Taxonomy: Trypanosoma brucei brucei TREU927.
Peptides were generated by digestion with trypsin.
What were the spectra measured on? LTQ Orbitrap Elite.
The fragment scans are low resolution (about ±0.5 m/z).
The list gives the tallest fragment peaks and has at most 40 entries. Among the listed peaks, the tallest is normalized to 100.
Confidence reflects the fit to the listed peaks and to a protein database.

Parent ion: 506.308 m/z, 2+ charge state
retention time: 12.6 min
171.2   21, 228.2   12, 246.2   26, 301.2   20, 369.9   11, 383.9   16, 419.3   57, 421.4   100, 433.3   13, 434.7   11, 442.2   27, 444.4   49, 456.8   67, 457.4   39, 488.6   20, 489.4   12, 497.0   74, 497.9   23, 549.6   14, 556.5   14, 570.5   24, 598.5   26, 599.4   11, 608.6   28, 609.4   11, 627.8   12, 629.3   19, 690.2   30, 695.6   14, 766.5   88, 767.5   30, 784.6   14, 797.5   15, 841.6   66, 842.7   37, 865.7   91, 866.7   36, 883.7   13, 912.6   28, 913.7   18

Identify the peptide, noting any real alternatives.
VAGWRPVVK
Assignment confidence: 0.99
Alternative assignments: none close

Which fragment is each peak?
246.2 (y2 +VK), 442.2 (y4 +PV), 598.5 (y5 +R), 784.6 (y6 +W), 841.6 (y7 +G), 421.4 (y7++), 912.6 (y8 +A), 456.8 (y8++), 171.2 (b2 +VA), 228.2 (b3 +G), 570.5 (b5 +WR), 766.5 (b7 +PV), 865.7 (b8 +V), 433.3 (b8++), 497.0 (precursor-H2O++), 599.4 (y5 M+1), 767.5 (b7 M+1), 842.7 (y7 M+1), 866.7 (b8 M+1), 913.7 (y8 M+1)

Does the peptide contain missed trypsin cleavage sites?
No missed cleavages.